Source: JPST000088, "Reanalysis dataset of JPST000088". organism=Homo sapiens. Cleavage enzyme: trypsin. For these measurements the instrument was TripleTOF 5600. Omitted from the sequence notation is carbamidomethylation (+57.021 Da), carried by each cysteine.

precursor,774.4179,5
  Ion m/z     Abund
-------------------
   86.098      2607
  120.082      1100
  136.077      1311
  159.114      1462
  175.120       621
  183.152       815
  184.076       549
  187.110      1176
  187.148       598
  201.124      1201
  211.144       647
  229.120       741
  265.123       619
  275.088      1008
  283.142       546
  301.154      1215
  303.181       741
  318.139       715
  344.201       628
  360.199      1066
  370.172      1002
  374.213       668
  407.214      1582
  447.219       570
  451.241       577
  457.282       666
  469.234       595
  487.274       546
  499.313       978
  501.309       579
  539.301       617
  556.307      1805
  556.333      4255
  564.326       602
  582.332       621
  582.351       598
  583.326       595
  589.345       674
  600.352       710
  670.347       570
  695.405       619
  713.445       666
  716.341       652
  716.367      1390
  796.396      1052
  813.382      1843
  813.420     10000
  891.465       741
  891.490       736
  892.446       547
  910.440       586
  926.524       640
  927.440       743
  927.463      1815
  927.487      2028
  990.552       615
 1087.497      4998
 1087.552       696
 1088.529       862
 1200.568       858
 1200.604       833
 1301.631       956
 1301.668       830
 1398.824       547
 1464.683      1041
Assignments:
mz,ion
175.120,y1
303.181,y2
499.313,y4
556.333,y5
716.341,y6
813.420,y7
407.214,y7^2
927.440,y8
1087.497,y9
1200.568,y10
1301.631,y11
1464.683,y12
187.110,b2
301.154,b3
600.352,b6
1398.824,b13
539.301,y5-17
796.396,y7-17
910.440,y8-17
1088.529,y19-18^2
283.142,b3-18
370.172,b4-18
469.234,b5-18
582.332,b6-18
695.405,b7-18
159.114,a2
374.213,internal PIY
86.098,Imm-L/I
120.082,Imm-F
136.077,Imm-Y
Best match: SVNSVLLFTILNPIYSITTDVLYTICNPCGPVQR
P(correct): 90%
Other possibilities: n/a
Modified residues: only the fixed ones
Chemical formula: C174H279N43O52S2
Precursor mass error: +15.0 ppm
Share of listed intensity explained: 60%
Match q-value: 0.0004
Source protein: Heterogeneous nuclear ribonucleoprotein L (HNRNPL, P14866)
Protein positions: 190-223
Taxon: Homo sapiens